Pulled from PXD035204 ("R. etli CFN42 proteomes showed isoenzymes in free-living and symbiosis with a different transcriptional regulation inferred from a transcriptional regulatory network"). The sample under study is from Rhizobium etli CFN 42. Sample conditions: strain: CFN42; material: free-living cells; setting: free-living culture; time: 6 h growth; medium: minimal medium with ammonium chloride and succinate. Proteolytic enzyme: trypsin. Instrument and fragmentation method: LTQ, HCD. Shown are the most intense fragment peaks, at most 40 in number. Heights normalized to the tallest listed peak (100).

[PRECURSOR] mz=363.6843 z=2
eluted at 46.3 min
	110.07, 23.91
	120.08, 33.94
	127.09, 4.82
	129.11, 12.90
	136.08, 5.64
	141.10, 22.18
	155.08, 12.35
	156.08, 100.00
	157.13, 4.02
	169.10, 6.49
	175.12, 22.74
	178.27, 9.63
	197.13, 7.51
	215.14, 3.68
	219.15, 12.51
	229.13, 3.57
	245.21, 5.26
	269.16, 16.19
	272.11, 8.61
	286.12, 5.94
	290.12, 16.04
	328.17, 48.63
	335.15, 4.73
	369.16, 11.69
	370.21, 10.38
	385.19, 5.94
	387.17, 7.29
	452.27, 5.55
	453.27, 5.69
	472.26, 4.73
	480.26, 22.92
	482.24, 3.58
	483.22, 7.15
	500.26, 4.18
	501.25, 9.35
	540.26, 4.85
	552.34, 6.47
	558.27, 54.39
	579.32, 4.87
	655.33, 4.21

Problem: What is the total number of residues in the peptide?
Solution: Residues: 7.

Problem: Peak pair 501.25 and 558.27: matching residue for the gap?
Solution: Measured gap 57.02 versus residue mass 57.02: a match to glycine (G).

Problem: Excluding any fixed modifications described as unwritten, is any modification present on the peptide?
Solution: No modification to report.

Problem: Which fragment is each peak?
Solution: y1 +H = 156.08 | y2 +L = 269.16 | y3 +T = 370.21 | y4 +M = 501.25 | y5 +G = 558.27 | y6 +P = 655.33 | y6++ = 328.17 | b2 +AP = 169.10 | y5-H2O = 540.26 | a2 = 141.10 | int. PG-CO = 127.09 | int. PG = 155.08 | int. TL-H2O = 197.13 | int. TL = 215.14 | int. GMT-H2O = 272.11 | int. PGM = 286.12 | int. GMT = 290.12 | int. PGMT = 387.17 | int. PGMTL = 500.26 | Imm-H = 110.07

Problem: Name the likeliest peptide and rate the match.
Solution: APGMTLH, probability 0.99

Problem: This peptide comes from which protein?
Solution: Cytochrome c oxidase subunit 1 (ctaD, Q2KBM2), residues 226 to 232.

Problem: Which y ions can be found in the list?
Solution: y1, y2, y3, y4, y5 and y6.